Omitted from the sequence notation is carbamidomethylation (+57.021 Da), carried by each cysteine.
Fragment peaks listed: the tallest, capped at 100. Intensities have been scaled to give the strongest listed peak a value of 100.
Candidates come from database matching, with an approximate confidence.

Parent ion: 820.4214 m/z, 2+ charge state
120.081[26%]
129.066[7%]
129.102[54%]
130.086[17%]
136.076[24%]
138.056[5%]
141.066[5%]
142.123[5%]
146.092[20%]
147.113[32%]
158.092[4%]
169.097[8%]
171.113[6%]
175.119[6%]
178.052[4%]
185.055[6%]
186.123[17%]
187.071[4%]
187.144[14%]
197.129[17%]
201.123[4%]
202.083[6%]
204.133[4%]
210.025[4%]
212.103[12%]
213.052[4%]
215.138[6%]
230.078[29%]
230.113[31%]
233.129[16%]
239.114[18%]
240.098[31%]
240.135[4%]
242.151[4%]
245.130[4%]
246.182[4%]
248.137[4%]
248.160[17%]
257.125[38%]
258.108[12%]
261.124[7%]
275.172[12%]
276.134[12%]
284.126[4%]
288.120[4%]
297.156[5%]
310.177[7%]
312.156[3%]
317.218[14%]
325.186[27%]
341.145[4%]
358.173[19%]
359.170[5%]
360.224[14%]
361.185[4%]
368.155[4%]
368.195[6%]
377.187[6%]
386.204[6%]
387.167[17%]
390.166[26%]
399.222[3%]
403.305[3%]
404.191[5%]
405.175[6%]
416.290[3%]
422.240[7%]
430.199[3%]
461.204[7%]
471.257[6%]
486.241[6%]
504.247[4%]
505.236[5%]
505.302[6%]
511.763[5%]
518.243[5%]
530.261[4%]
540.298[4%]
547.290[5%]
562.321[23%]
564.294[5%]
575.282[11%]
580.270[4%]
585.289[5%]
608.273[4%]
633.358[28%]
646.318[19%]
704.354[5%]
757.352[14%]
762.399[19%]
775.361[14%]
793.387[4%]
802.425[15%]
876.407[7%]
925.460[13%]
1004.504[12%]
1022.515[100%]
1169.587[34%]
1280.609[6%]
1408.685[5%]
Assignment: ITQQFPYEAGKETK
Est. probability: 0.99
PTMs: none
Chemical formula: C74H114N18O24
Monoisotopic mass: 1638.8253 Da
Protein: GGDEF domain protein (TDE_1456, Q73MQ2)
Residues: 261-274
Observed mass: 1638.828 Da
Peak labels:
120.081 imm F
129.102 y1-H2O
130.086 y1-NH3
136.076 imm Y
147.113 y1
187.144 a2
197.129 b2-H2O
215.138 b2
240.098 int. EAG-H2O
248.160 y2
258.108 int. EAG
325.186 b3-H2O
358.173 int. TQQ
386.204 int. EAGK
390.166 int. PYE
404.191 int. QQF
461.204 int. PYEA
471.257 b4
505.302 y4
511.763 y9^2
562.321 y5
585.289 y10^2
633.358 y6
646.318 int. PYEAGK
704.354 y12-H2O^2
762.399 y7
925.460 y8
1004.504 y9-H2O
1022.515 y9
1169.587 y10
1280.609 y11-NH3
1408.685 y12-NH3

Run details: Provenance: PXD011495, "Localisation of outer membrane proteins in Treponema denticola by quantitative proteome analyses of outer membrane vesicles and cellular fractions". The analysed material came from Treponema denticola ATCC 35405. Sample conditions: strain: ATCC 35405. Proteins were subjected to digestion with trypsin. MS2 spectra: HCD, acquired on Q Exactive.